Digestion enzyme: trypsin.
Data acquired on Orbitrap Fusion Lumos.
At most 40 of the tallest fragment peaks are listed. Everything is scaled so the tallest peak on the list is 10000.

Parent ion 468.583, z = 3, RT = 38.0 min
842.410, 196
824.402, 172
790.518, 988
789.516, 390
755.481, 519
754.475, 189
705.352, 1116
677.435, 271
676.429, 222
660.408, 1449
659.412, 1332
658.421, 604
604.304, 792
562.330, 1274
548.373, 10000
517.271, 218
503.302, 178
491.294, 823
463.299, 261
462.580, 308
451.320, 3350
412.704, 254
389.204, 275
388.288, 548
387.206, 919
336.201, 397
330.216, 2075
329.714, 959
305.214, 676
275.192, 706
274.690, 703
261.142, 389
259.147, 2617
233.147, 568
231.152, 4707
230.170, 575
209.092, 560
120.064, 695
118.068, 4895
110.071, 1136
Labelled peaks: {"b2+": 562.330, "Imm-H": 110.071, "y6+": 705.352, "b1+": 491.294, "y5+": 604.304, "whole tag": 305.214, "parent-H2O+++": 462.580, "a1+": 463.299, "y7-H2O++": 412.704, "y4+": 517.271, "y7+": 842.410, "y7-H2O+": 824.402}
Potential peptides:
* (tmtpro)-WAHTSVQDR 90%
Mods: a TMTpro tag on the N-terminus | Chemical formula: C55[13C]7H95N17[15N]2O18 | Calculated monoisotopic mass: 1402.7278 Da | Bonds covered: 5 of 8 | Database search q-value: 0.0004 | Measured neutral mass: 1402.727 Da | Order taken from the database: V6-R9